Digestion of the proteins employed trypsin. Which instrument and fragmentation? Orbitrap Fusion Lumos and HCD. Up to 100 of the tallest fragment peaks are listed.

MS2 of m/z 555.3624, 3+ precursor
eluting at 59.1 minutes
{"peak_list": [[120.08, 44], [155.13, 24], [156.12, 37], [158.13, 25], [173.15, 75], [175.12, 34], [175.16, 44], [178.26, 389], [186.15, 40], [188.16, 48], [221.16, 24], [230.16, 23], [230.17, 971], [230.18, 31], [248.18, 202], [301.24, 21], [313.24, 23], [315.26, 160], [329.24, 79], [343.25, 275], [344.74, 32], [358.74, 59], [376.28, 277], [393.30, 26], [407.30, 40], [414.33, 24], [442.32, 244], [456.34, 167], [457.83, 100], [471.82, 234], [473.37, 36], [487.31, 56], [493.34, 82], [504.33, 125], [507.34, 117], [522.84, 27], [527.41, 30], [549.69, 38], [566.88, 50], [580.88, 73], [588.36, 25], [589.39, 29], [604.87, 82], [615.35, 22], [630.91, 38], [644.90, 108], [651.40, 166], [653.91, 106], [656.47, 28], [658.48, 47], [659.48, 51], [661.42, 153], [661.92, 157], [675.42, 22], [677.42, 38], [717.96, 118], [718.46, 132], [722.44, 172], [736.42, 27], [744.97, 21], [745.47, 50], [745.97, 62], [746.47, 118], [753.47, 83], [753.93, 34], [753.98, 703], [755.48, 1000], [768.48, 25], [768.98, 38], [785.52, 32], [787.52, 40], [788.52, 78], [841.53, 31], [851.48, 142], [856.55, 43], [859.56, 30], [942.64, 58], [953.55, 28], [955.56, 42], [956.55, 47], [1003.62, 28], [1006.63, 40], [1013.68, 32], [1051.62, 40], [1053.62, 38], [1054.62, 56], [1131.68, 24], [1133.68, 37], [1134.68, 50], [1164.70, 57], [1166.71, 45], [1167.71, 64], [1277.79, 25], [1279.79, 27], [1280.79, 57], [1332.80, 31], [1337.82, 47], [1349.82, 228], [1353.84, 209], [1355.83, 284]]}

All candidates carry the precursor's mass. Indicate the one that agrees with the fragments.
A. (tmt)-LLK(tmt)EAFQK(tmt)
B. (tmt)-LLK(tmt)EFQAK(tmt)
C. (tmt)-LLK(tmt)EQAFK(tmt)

Option A, (tmt)-LLK(tmt)EAFQK(tmt). Compare the matched b and y ions: 16 for A, 11 for B and 11 for C.

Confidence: almost certain, 99%
Peak identities: {"120.08": "immonium F", "230.17": "whole tag", "315.26": "a1", "343.25": "b1", "376.28": "y1", "407.30": "b3++", "456.34": "b2", "471.82": "b4++", "487.31": "y2-NH3", "504.33": "y2", "507.34": "b5++", "549.69": "prec-NH3+++", "580.88": "b6++", "604.87": "y6++", "644.90": "b7++", "651.40": "y3", "661.42": "y7++", "661.92": "y7++ M+1", "722.44": "y4", "851.48": "y5", "942.64": "b4", "1013.68": "b5"}